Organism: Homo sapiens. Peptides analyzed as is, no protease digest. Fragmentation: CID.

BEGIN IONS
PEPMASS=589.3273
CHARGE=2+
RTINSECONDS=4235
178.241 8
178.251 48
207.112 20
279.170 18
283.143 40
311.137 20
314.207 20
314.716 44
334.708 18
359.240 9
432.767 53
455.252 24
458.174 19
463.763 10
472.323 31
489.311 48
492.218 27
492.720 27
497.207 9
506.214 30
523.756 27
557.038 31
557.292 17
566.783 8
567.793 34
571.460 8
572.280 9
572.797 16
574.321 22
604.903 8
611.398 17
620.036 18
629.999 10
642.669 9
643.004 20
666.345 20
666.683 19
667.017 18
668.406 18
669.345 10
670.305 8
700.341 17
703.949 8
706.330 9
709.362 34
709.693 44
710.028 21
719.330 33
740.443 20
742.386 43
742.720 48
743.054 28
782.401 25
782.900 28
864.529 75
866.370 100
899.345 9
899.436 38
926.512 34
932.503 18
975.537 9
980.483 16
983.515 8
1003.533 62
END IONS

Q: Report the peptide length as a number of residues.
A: 9 residues in total.

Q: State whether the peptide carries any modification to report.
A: No modifications to list.

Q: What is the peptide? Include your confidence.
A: SFWERLLAR
Match probability: 0.99

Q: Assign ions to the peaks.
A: 207.112 a2; 314.716 y5(2+); 359.240 y3; 463.763 y7-NH3(2+); 472.323 y4; 611.398 y5-NH3; 706.330 b5; 740.443 y6-NH3; 926.512 y7-NH3; 932.503 b7; 975.537 a8; 1003.533 b8

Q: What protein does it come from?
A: Proteasome subunit beta type-5 (PSMB5, P28074), residues 112 to 120.

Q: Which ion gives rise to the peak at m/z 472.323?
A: m/z 472.323 represents y4, namely the last 4 residues (LLAR), charge 1+.

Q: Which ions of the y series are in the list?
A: y3, y4 and y5.